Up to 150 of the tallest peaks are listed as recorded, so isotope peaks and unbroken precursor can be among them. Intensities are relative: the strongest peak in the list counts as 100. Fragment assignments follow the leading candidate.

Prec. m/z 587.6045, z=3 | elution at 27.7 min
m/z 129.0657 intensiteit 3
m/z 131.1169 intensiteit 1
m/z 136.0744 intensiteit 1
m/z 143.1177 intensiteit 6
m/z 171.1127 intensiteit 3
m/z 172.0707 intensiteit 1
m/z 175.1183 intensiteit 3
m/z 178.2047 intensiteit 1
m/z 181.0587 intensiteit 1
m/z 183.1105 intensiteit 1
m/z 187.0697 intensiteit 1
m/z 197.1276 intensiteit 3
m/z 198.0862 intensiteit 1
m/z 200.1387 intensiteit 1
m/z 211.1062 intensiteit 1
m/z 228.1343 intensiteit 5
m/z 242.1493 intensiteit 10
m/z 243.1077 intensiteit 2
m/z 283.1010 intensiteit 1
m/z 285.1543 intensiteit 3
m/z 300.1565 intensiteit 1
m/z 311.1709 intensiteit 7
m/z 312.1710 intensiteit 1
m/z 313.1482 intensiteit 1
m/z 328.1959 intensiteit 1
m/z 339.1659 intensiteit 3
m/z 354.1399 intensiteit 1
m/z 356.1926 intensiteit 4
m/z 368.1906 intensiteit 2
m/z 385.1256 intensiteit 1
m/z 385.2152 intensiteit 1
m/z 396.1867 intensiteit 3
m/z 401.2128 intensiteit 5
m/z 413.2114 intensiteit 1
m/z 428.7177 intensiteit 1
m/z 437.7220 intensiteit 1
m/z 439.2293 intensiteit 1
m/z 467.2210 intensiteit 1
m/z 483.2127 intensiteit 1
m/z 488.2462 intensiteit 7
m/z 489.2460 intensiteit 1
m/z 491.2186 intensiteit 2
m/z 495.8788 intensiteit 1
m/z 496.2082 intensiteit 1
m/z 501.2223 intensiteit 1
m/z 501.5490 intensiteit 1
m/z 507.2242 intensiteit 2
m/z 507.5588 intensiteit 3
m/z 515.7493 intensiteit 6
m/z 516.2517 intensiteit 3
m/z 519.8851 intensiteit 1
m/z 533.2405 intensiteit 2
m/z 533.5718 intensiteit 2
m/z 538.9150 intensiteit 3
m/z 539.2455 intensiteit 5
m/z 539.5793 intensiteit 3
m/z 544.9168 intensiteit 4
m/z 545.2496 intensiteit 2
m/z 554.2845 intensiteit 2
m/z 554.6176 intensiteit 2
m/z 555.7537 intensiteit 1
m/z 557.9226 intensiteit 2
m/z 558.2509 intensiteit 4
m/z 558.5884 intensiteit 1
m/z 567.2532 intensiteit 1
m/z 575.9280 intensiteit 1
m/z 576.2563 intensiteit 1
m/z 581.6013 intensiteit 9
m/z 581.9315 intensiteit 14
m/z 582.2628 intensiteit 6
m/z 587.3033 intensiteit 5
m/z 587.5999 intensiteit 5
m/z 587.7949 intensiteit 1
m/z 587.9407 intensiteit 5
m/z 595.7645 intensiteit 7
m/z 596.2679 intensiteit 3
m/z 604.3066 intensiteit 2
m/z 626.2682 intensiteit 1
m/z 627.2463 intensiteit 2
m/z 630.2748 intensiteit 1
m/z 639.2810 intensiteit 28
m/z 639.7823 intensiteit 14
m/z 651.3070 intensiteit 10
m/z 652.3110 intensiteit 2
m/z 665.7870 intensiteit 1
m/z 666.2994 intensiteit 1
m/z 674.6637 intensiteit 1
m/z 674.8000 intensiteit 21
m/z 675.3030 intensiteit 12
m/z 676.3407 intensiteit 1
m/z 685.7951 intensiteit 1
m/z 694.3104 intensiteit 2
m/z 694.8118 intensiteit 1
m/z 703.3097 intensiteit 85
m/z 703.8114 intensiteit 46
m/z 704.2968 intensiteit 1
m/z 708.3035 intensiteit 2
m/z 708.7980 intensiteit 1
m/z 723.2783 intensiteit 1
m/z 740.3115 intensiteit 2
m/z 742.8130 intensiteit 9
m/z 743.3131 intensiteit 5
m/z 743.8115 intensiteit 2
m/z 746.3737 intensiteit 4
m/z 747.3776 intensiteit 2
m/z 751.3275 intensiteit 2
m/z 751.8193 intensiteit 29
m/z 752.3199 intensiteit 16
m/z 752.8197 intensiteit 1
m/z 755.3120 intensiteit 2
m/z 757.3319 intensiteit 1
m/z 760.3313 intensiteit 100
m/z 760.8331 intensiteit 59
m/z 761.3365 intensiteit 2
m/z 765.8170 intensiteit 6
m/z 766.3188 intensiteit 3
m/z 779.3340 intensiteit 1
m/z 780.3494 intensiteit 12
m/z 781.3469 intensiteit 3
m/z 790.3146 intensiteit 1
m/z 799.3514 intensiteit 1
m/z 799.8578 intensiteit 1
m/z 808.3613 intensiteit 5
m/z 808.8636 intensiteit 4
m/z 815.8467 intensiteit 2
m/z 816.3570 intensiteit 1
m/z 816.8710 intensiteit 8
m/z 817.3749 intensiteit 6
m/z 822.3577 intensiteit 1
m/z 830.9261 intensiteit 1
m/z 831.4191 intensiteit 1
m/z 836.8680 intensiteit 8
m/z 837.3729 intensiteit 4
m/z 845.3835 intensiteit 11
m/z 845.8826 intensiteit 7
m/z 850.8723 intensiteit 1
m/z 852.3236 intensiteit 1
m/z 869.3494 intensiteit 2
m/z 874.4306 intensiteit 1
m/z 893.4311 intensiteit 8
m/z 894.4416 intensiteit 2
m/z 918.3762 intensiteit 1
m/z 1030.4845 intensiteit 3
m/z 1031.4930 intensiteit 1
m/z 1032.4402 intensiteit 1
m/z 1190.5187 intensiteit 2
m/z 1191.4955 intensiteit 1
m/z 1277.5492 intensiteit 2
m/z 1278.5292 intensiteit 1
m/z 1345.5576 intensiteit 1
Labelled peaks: 175.12 (y1); 401.21 (y3); 488.25 (y4); 651.31 (y5); 780.35 (y6); 893.43 (y7); 1030.48 (y8); 515.75 (y8^2+); 1190.52 (y9); 595.76 (y9^2+); 1277.55 (y10); 639.28 (y10^2+); 674.80 (y11^2+); 703.31 (y12^2+); 760.33 (y13^2+); 507.22 (y13^3+); 816.87 (y14^2+); 544.92 (y14^3+); 845.38 (y15^2+); 129.07 (b2); 242.15 (b3); 356.19 (b4); 413.21 (b5); 555.75 (b11^2+); 630.27 (y10-H2O^2+); 665.79 (y11-H2O^2+); 694.31 (y12-H2O^2+); 751.33 (y13-H2O^2+); 751.82 (y13-NH3^2+); 808.36 (y14-NH3^2+); 836.87 (y15-NH3^2+); 339.17 (b4-NH3); 396.19 (b5-NH3); 467.22 (b6-NH3); 328.20 (a4); 385.22 (a5); 581.60 (precursor-H2O^3+); 581.93 (precursor-NH3^3+); 587.60 (precursor^3+); 143.12 (internal GL-CO); 171.11 (internal GL); 172.07 (internal NG); 200.14 (internal LN-CO); 228.13 (internal LN); 243.11 (internal NGA); 285.15 (internal GLN); 385.13 (internal SC(cam)H); 136.07 (immonium Y); 489.25 (y4 isotope); 507.56 (y13^3+ isotope); 516.25 (y8^2+ isotope); 545.25 (y14^3+ isotope); 582.26 (precursor-NH3^3+ isotope); 596.27 (y9^2+ isotope); 639.78 (y10^2+ isotope); 652.31 (y5 isotope); 675.30 (y11^2+ isotope); 694.81 (y12-H2O^2+ isotope); 703.81 (y12^2+ isotope); 752.32 (y13-NH3^2+ isotope); 752.82 (y13-NH3^2+ 2nd isotope); 760.83 (y13^2+ isotope); 761.34 (y13^2+ 2nd isotope); 781.35 (y6 isotope); 808.86 (y14-NH3^2+ isotope); 817.37 (y14^2+ isotope); 837.37 (y15-NH3^2+ isotope); 845.88 (y15^2+ isotope); 894.44 (y7 isotope); 1031.49 (y8 isotope)
Peptide call: AGLNGASC(cam)HLEYSPER
Conf.: 0.99
Not ruled out: -
Modifications: carbamidomethylation on C8
Formula: C73H113N23O26S
Precursor mass error: -1.8 ppm
Intensity explained: 82%
Cleavages seen: 14 of 15
Precursor neutral mass: 1759.792 Da
Residues whose order the peaks leave open: P14-E15

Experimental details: Experimental condition: run type: standard. Which fragmentation method? HCD. Material: synthetic peptides.